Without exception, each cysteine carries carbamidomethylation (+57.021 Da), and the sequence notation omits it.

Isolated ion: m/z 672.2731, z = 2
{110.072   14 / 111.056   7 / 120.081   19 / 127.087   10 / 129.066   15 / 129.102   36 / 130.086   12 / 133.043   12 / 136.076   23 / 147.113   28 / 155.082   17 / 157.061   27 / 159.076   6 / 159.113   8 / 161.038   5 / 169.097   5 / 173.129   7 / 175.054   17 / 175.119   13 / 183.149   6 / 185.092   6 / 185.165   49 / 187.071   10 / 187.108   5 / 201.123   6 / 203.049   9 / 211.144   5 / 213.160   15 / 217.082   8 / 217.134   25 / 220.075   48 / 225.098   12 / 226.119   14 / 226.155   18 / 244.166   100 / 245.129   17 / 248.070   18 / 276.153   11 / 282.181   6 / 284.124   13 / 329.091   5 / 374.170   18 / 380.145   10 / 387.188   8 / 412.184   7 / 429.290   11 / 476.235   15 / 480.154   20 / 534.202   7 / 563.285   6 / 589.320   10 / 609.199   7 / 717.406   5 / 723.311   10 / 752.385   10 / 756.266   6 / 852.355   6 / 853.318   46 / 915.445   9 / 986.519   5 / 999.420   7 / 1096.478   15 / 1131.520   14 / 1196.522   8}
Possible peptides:
  CSPFECGFDPK | 0.99
Mods: only the fixed ones | Formula: C58H82N14O19S2 | Monoisotopic mass: 1342.5322 Da | Error: -0.4 ppm | Explained intensity: 40% | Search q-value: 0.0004 | From protein: NADH-ubiquinone oxidoreductase chain 3 (ND3, A0A6H1YCK1) | Position in protein: 36-46 | Taxon: Spodoptera frugiperda | Neutral mass: 1342.532 Da | Order not shown by the fragments: C1-S2, G7-D9
Identified fragments:
- 120.081: immonium F
- 129.102: y1-18
- 130.086: y1-17
- 133.043: a1
- 147.113: y1
- 220.075: a2
- 226.155: y2-18
- 244.166: y2
- 248.070: b2
- 374.170: int(PFE)
- 480.154: int(CGFD)
- 534.202: int(PFEC)
- 563.285: y5
- 723.311: y6
- 852.355: y7
- 999.420: y8
- 1096.478: y9

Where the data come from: The study's record names Spodoptera frugiperda and Trichoplusia ni. The sample: strain: Sf21; material: cells; extract: tryptic peptides, high pH reversed-phase prefractionated; method: MaxQuant Andromeda peak list, HCD FTMS. Enzymatic digestion was performed using trypsin. Processing: isotope clusters collapsed and converted to charge 1; other peaks left as measured.